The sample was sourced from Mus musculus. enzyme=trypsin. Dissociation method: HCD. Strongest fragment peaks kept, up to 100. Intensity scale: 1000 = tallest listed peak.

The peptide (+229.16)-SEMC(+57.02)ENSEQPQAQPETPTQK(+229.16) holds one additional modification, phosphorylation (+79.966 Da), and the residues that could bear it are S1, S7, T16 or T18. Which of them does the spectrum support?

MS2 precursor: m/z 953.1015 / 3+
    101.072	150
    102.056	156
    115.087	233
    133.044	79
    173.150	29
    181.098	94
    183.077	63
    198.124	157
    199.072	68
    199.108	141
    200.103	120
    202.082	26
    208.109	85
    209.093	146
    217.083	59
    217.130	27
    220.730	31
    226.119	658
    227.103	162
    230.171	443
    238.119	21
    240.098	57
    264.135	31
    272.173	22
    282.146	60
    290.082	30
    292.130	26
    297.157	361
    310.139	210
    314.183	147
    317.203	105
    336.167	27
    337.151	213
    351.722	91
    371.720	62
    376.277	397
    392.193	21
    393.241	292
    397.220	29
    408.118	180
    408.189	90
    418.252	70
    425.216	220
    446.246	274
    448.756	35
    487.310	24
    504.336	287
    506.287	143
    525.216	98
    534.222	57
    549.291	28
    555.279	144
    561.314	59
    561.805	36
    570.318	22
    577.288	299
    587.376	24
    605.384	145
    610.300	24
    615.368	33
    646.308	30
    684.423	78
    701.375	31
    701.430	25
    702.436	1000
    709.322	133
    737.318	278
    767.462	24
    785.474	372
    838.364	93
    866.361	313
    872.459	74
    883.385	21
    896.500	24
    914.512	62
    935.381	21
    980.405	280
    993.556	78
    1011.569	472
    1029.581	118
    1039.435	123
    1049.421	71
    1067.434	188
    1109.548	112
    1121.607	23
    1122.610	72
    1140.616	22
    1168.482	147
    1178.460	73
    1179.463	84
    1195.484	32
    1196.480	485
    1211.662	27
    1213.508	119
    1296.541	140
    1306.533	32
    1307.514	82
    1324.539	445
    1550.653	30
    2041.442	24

A fit to y(4)(2+) at 351.722, y(3) at 605.384 and y(4) at 702.436 is obtained with T16 and not with T18. A fit to b(7) at 1067.434, b(8) at 1196.480 and b(9) at 1324.539 is obtained with T16 and not with S7. T16, not S1, is consistent with b(5) at 866.361, b(8) at 1196.480 and b(9) at 1324.539. The site of modification is T16; the peptide is (+229.16)-SEMC(+57.02)ENSEQPQAQPET(+79.97)PTQK(+229.16).

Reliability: 0.99
Marked peaks: imm(Q) at 101.072, imm(E) at 102.056, imm(C(cam)) at 133.044, int PT-H2O at 181.098, int QP-CO at 198.124, int SE-H2O at 199.072, int PT at 199.108, int QA at 200.103, int NS at 202.082, int PE-H2O at 209.093, int SE at 217.083, int QP at 226.119, int PE at 227.103, cleaved tag at 230.171, int C(+57.02)E at 290.082, int PQA at 297.157, b(1) at 317.203, y(4)(2+) at 351.722, y(1) at 376.277, y(5)-H3PO4(2+) at 393.241, int PET(+79.97) at 408.118, a(2) at 418.252, int QPQA at 425.216, b(2) at 446.246, y(2)-NH3 at 487.310, y(2) at 504.336, y(7)-H3PO4(2+) at 506.287, a(3) at 549.291, y(7)(2+) at 555.279, y(8)-H3PO4(2+) at 570.318, b(3) at 577.288, y(3)-H2O at 587.376, y(3) at 605.384, y(8)-H2O(2+) at 610.300, y(9)-NH3(2+) at 646.308, y(4)-H2O at 684.423, y(4) at 702.436, a(4) at 709.322, b(4) at 737.318, y(5)-H3PO4 at 785.474, a(5) at 838.364, b(5) at 866.361, y(6)-H3PO4 at 914.512, b(6) at 980.405, y(7)-H3PO4 at 1011.569, b(7)-H2O at 1049.421, b(7) at 1067.434, y(7) at 1109.548, a(8) at 1168.482, b(8)-H2O at 1178.460, b(8)-NH3 at 1179.463, b(8) at 1196.480, a(9) at 1296.541, b(9)-H2O at 1306.533, b(9)-NH3 at 1307.514, b(9) at 1324.539